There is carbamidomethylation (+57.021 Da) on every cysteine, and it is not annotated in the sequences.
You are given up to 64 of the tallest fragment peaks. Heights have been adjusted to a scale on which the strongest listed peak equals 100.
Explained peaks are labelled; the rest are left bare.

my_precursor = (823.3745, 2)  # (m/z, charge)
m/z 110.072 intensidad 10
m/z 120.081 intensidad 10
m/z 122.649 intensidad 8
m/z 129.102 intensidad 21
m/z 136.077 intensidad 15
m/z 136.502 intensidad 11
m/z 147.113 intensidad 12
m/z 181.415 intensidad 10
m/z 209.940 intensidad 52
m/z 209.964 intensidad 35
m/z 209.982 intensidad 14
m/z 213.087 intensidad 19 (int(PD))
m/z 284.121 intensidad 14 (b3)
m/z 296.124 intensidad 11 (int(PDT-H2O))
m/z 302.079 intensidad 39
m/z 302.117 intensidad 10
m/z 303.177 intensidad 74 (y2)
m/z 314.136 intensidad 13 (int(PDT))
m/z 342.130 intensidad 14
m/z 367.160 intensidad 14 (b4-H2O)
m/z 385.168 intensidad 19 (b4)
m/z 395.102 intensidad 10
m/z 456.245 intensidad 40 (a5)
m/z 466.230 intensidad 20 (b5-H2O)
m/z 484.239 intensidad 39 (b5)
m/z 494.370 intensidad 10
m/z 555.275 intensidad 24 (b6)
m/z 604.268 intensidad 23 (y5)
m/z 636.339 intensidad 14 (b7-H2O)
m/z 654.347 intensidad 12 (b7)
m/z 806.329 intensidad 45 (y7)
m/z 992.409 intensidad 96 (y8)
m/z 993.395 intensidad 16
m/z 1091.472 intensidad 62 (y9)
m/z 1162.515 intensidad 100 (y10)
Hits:
- APDTVAVWSDADDQR | very strong, 99%
Modifications: none
Formula: C69H104N20O27
Calculated mass: 1644.7380 Da
Specificity: one end was not made by the enzyme
Stretches of unproven order: A1-D3, S9-D10, A11-D13, Q14-R15

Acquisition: In terms of species, the sample is from Arabidopsis thaliana. Conditions of this sample: strain: Columbia-0; genotype: wild type. Digested with trypsin. Fragmentation by HCD; spectra measured on Q Exactive HF.